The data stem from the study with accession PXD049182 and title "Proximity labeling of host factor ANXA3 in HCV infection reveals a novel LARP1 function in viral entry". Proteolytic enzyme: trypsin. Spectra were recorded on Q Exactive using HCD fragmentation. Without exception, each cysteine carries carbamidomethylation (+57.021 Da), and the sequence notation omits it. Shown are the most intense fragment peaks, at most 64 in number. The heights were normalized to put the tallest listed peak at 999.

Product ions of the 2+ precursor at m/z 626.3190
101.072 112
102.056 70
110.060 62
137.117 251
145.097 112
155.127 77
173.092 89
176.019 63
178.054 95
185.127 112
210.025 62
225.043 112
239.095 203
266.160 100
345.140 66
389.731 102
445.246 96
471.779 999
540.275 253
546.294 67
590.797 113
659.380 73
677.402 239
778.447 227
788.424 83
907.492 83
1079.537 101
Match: ATGDETGAK(+8.01)VER(+10.01)
Est. probability: 99%
Not ruled out: none in contention
PTMs: a heavy SILAC label on K9 and a heavy SILAC label on R12
Precursor error: +1.0 ppm
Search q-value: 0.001
From protein: Small ribosomal subunit protein eS1 (RPS3A, P61247)
Position in protein: 241-252
Residues the ladder does not order: G3-D4, G7-E11
Annotation: 102.06 is Imm-E, 145.10 is a2, 173.09 is b2, 185.13 is y1, 345.14 is b4, 389.73 is y7^2, 445.25 is y8-H2O^2, 540.28 is y10^2, 590.80 is y11^2, 677.40 is y6, 778.45 is y7, 907.49 is y8, 1079.54 is y10